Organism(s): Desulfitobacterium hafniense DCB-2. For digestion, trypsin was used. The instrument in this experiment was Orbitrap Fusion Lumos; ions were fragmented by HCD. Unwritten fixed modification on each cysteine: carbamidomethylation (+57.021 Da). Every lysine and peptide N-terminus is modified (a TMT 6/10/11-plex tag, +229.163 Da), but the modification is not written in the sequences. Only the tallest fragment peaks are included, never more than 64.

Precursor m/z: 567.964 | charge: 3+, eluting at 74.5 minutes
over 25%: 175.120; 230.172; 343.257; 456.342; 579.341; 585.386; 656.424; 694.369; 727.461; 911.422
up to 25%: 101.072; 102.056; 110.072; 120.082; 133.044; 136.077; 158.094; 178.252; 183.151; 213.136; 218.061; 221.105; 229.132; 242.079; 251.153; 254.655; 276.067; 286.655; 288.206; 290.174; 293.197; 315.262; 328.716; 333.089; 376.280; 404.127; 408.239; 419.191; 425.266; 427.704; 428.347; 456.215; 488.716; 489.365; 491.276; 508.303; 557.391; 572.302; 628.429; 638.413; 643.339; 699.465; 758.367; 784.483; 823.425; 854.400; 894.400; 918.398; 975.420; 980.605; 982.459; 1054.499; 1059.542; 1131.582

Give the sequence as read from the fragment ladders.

The 3+ precursor at m/z 567.964 corresponds to a neutral mass of 1700.870 Da.

Start at 19.018 (water plus a proton) and follow the y series from the C-terminus:
y1 175.120: +156.102 = R
y2 288.206: +113.086 = L/I
y3 425.266: +137.060 = H
y4 572.302: +147.036 = M(+15.99)
y5 643.339: +71.037 = A
y6 758.367: +115.028 = D
y7 918.398: +160.031 = C(+57.02)
y8 975.420: +57.022 = G
Gap between the last y ion and the whole peptide (MH+): 726.46 = an unassigned stretch

b series, read from the N-terminus, starting from a proton (1.007):
b1 343.257: +342.250 = L/I with the terminal +229.16
b2 456.342: +113.085 = L/I
b3 585.386: +129.044 = E
b4 656.424: +71.038 = A
b5 727.461: +71.037 = A
b6 784.483: +57.022 = G
b8 1059.542: +275.059 = a gap (could be C(+57.02) + D, in either order)

The matched peptide is LIEAAGCDAM[+15.9949]HLR, calculated mass 1700.854 Da. Telling L from I takes more than these masses.

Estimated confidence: 0.99
Labelled peaks: 175.120 (y1), 288.206 (y2), 425.266 (y3), 213.136 (y3²⁺), 572.302 (y4), 286.655 (y4²⁺), 643.339 (y5), 758.367 (y6), 918.398 (y7), 975.420 (y8), 343.257 (b1), 456.342 (b2), 585.386 (b3), 656.424 (b4), 727.461 (b5), 784.483 (b6), 1059.542 (b8), 158.094 (y1-NH3), 408.239 (y3-NH3), 508.303 (y4-CH4SO), 254.655 (y4-CH4SO²⁺), 579.341 (y5-CH4SO), 694.369 (y6-CH4SO), 854.400 (y7-CH4SO), 911.422 (y8-CH4SO), 982.459 (y9-CH4SO), 638.413 (b4-H2O), 315.262 (a1), 428.347 (a2), 557.391 (a3), 628.429 (a4), 699.465 (a5), 218.061 (internal GC), 251.153 (internal HL), 276.067 (internal CD), 333.089 (internal GCD), 404.127 (internal AGCD), 102.056 (Imm-E), 110.072 (Imm-H), 133.044 (Imm-C(cam)), 230.172 (whole tag)